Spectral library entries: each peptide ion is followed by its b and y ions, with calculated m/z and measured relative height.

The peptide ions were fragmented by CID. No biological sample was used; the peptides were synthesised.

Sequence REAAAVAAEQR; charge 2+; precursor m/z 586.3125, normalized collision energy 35
175.119	4	y1
286.151	15	b2
303.178	65	y2
335.188	2	b7^2
357.188	1	b3
428.225	2	b4
499.262	6	b5
503.257	3	y4
574.294	5	y5
598.331	11	b6
669.368	16	b7
673.363	5	y6
740.405	23	b8
744.400	6	y7
815.437	6	y8
869.448	100	b9
886.474	19	y9
997.506	16	b10
1015.517	22	y10

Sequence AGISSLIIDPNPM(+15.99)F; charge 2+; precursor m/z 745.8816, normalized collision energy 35
329.182	1	b4
410.174	13	y3
416.214	1	b5
524.217	3	y4
529.298	14	b6
621.270	29	y5
642.382	45	b7
736.297	100	y6
755.466	44	b8
849.381	28	y7
870.493	22	b9
962.465	19	y8
967.546	2	b10
1075.549	3	y9
1081.589	17	b11
1162.581	3	y10
1178.642	1	b12
1249.613	1	y11

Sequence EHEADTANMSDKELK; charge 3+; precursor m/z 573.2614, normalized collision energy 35
259.171	11	y4^2
260.197	44	y2
267.109	7	b2
360.200	2	y6^2
396.151	2	b3
425.721	4	y7^2
482.742	13	y8^2
517.334	4	y4
518.261	4	y9^2
568.784	9	y10^2
626.298	16	y11^2
632.361	4	y5
661.816	36	y12^2
665.272	9	b12^2
719.393	18	y6
726.338	100	y13^2
729.794	36	b13^2
754.300	2	b7
786.336	9	b14^2
850.434	18	y7
868.343	2	b8
964.477	7	y8

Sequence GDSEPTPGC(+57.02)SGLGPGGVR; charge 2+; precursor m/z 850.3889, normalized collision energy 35
331.209	1	y3
389.130	3	b4
485.283	9	y5
486.183	2	b5
542.305	22	y6
557.277	46	y12^2
587.231	17	b6
607.801	2	y13^2
655.389	3	y7
656.327	100	y14^2
712.410	9	y8
720.849	3	y15^2
741.305	2	b8
764.365	7	y16^2
799.442	11	y9
821.878	2	y17^2
901.336	4	b9
959.473	4	y10
988.368	3	b10
1016.494	6	y11
1045.389	1	b11
1113.547	98	y12
1158.473	11	b12
1214.595	5	y13
1215.495	7	b13
1311.647	22	y14
1312.547	12	b14
1525.659	3	b17

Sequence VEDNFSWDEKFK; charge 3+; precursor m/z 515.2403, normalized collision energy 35
229.118	15	b2
276.163	1	y4^2
294.181	1	y2
344.145	1	b3
422.276	1	y3
426.716	3	y6^2
458.188	1	b4
470.232	7	y7^2
543.766	5	y8^2
551.319	3	y4
600.788	7	y9^2
605.257	3	b5
658.301	99	y10^2
666.346	5	y5
722.823	100	y11^2
852.425	3	y6
939.457	2	y7

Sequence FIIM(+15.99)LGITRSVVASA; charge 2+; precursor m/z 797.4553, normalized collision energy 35
248.124	3	y3
261.160	2	b2
347.193	9	y4
374.244	3	b3
446.261	3	y5
480.777	38	y10^2
521.279	5	b4
531.312	4	b9^2
533.293	3	y6
537.319	2	y11^2
574.828	5	b10^2
610.837	13	y12^2
624.363	15	b11^2
634.363	9	b5
667.379	10	y13^2
673.897	60	b12^2
689.394	12	y7
691.385	9	b6
709.415	100	b13^2
723.921	5	y14^2
752.931	91	b14^2
790.442	7	y8
804.469	3	b7
903.526	6	y9
905.516	6	b8
960.547	18	y10
1061.618	13	b9
1073.631	5	y11
1148.650	8	b10
1220.667	5	y12
1247.718	48	b11
1333.751	2	y13
1346.786	34	b12
1417.824	6	b13

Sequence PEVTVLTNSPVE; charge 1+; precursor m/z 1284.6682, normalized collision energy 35
427.219	3	b4
431.214	2	y4
526.287	9	b5
545.257	2	y5
639.371	22	b6
646.304	8	y6
740.419	14	b7
759.388	34	y7
854.462	22	b8
858.457	8	y8
941.494	100	b9
959.504	8	y9
1038.547	6	b10
1058.573	2	y10
1137.615	57	b11
1187.615	2	y11

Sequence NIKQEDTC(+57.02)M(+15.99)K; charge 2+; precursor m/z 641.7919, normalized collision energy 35
228.134	9	b2
294.148	9	y2
356.229	6	b3
364.682	3	b6^2
400.152	5	y6^2
415.206	5	b7^2
454.179	14	y3
464.181	6	y7^2
484.288	23	b4
495.221	14	b8^2
528.228	100	y8^2
555.227	58	y4
568.739	20	b9^2
584.770	26	y9^2
613.330	82	b5
670.253	15	y5
728.357	45	b6
799.296	29	y6
829.405	2	b7
927.355	42	y7
989.436	12	b8
1055.450	26	y8
1136.471	11	b9

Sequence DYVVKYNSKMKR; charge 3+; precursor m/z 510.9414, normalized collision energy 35
175.119	10	y1
217.631	1	y3^2
279.098	34	b2
281.678	1	y4^2
303.214	3	y2
325.194	3	y5^2
378.166	15	b3
382.216	2	y6^2
434.254	20	y3
441.721	2	b7^2
463.747	20	y7^2
477.234	7	b4
485.237	7	b8^2
527.795	36	y8^2
549.285	2	b9^2
562.349	5	y4
577.329	100	y9^2
605.329	4	b5
614.805	5	b10^2
626.863	90	y10^2
649.381	5	y5
678.853	16	b11^2
708.395	3	y11^2
763.424	5	y6
768.393	1	b6
926.488	8	y7
1054.583	1	y8

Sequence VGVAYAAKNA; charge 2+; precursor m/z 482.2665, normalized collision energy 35
157.097	4	b2
204.098	16	y2
256.166	19	b3
327.203	24	b4
332.193	19	y3
380.721	2	b8^2
403.230	30	y4
404.222	18	y8^2
432.732	4	y9^2
437.743	35	b9^2
474.267	100	y5
490.266	8	b5
561.303	20	b6
632.340	19	b7
637.330	54	y6
708.367	41	y7
760.435	31	b8
807.436	6	y8
864.457	5	y9
874.478	1	b9